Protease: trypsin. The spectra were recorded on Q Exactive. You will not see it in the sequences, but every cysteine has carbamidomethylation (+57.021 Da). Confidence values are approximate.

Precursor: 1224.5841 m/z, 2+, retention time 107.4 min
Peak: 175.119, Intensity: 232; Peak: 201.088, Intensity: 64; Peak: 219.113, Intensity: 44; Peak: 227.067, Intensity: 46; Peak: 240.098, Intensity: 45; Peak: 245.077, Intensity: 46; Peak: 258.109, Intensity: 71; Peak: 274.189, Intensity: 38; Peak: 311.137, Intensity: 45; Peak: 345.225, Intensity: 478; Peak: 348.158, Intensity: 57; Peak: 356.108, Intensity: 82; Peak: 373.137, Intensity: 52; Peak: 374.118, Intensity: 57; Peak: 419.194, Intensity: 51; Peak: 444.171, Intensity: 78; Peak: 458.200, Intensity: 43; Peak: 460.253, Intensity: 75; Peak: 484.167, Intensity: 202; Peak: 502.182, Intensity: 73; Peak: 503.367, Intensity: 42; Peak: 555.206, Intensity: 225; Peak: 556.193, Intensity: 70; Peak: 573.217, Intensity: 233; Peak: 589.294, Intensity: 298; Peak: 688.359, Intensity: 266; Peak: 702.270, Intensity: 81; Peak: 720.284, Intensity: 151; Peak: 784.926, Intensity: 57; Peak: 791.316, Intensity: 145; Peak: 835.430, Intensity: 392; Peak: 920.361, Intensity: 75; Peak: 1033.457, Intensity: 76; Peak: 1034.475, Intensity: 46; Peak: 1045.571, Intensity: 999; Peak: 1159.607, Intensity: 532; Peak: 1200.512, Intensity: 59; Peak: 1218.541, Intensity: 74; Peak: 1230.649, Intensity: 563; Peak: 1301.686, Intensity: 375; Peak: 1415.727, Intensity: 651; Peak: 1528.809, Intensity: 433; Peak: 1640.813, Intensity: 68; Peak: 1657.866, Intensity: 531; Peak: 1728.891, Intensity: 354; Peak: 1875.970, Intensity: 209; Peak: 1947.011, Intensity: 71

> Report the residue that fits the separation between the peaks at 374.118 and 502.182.
Observed difference: 128.064. Matching residue: glutamine (Q). Residue mass: 128.059.

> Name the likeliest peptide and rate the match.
{"EDEQAFAELNAANPIFVEDAVR": 0.99}

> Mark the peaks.
m/z 175.119: y1
m/z 201.088: int. AE
m/z 219.113: int. AF
m/z 227.067: b2-18
m/z 240.098: int. EQ-18
m/z 245.077: b2
m/z 258.109: int. EQ
m/z 274.189: y2
m/z 345.225: y3
m/z 348.158: int. FAE
m/z 356.108: b3-18
m/z 373.137: int. DEQ
m/z 374.118: b3
m/z 419.194: int. AFAE
m/z 444.171: int. DEQA
m/z 460.253: y4
m/z 484.167: b4-18
m/z 502.182: b4
m/z 555.206: b5-18
m/z 556.193: b5-17
m/z 573.217: b5
m/z 589.294: y5
m/z 688.359: y6
m/z 702.270: b6-18
m/z 720.284: b6
m/z 791.316: b7
m/z 835.430: y7
m/z 920.361: b8
m/z 1033.457: b9
m/z 1045.571: y9
m/z 1159.607: y10
m/z 1200.512: b11-18
m/z 1218.541: b11
m/z 1230.649: y11
m/z 1301.686: y12
m/z 1415.727: y13
m/z 1528.809: y14
m/z 1640.813: y15-17
m/z 1657.866: y15
m/z 1728.891: y16
m/z 1875.970: y17
m/z 1947.011: y18

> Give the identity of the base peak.
For m/z 1045.571, the assignment is y9: the last 9 residues (PIFVEDAVR), charge 1+.

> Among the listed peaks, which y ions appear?
y1, y2, y3, y4, y5, y6, y7, y9, y10, y11, y12, y13, y14, y15, y16, y17 and y18.

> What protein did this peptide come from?
GTP cyclohydrolase FolE2 (folE2, A1BA17), residues 245 to 266.

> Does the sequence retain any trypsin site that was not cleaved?
Zero missed sites.